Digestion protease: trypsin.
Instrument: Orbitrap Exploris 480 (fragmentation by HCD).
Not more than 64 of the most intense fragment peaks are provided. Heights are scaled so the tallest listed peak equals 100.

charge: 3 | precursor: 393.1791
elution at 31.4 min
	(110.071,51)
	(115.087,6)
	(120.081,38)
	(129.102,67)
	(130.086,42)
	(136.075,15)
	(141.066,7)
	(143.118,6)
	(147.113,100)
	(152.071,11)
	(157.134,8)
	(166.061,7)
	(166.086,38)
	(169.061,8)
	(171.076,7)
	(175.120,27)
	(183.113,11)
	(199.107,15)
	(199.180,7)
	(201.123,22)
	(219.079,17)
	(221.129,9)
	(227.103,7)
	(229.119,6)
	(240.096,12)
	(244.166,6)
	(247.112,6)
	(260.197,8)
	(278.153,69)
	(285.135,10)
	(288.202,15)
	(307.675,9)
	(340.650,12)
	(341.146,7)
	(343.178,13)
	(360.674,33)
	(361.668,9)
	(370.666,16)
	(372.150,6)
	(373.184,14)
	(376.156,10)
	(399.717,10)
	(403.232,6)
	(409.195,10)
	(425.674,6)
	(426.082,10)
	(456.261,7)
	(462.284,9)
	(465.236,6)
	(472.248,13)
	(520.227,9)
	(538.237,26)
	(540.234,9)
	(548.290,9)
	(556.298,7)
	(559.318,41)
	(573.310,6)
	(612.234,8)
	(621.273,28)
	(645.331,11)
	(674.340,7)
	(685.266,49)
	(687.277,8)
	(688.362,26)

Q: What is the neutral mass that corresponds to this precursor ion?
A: Multiplying (m/z − 1.00728) by 3 gives a neutral mass of 1176.515 Da.

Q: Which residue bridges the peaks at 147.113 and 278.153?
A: Difference 131.040, in line with methionine (M) (residue mass 131.040).

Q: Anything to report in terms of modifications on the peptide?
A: Yes, namely methylthio (MMTS) blocking on C6.

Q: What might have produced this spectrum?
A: VEVTHC(+45.99)GQMK (very strong)

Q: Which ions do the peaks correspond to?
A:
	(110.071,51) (Imm-H)
	(115.087,6) (n/a)
	(120.081,38) (n/a)
	(129.102,67) (y1-H2O)
	(130.086,42) (y1-NH3)
	(136.075,15) (n/a)
	(141.066,7) (n/a)
	(143.118,6) (n/a)
	(147.113,100) (y1)
	(152.071,11) (n/a)
	(157.134,8) (n/a)
	(166.061,7) (n/a)
	(166.086,38) (n/a)
	(169.061,8) (n/a)
	(171.076,7) (n/a)
	(175.120,27) (n/a)
	(183.113,11) (n/a)
	(199.107,15) (n/a)
	(199.180,7) (n/a)
	(201.123,22) (a2)
	(219.079,17) (n/a)
	(221.129,9) (n/a)
	(227.103,7) (n/a)
	(229.119,6) (b2)
	(240.096,12) (n/a)
	(244.166,6) (n/a)
	(247.112,6) (n/a)
	(260.197,8) (n/a)
	(278.153,69) (y2)
	(285.135,10) (n/a)
	(288.202,15) (n/a)
	(307.675,9) (n/a)
	(340.650,12) (n/a)
	(341.146,7) (n/a)
	(343.178,13) (n/a)
	(360.674,33) (n/a)
	(361.668,9) (n/a)
	(370.666,16) (n/a)
	(372.150,6) (n/a)
	(373.184,14) (n/a)
	(376.156,10) (n/a)
	(399.717,10) (n/a)
	(403.232,6) (n/a)
	(409.195,10) (n/a)
	(425.674,6) (y7²⁺)
	(426.082,10) (n/a)
	(456.261,7) (n/a)
	(462.284,9) (n/a)
	(465.236,6) (n/a)
	(472.248,13) (n/a)
	(520.227,9) (n/a)
	(538.237,26) (n/a)
	(540.234,9) (n/a)
	(548.290,9) (b5-H2O)
	(556.298,7) (n/a)
	(559.318,41) (n/a)
	(573.310,6) (n/a)
	(612.234,8) (y5)
	(621.273,28) (n/a)
	(645.331,11) (n/a)
	(674.340,7) (n/a)
	(685.266,49) (n/a)
	(687.277,8) (n/a)
	(688.362,26) (n/a)

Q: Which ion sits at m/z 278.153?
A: At m/z 278.153: y2, corresponding to the last 2 residues (MK), charge 1+.

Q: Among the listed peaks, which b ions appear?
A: b2.

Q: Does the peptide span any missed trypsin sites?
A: The peptide contains none.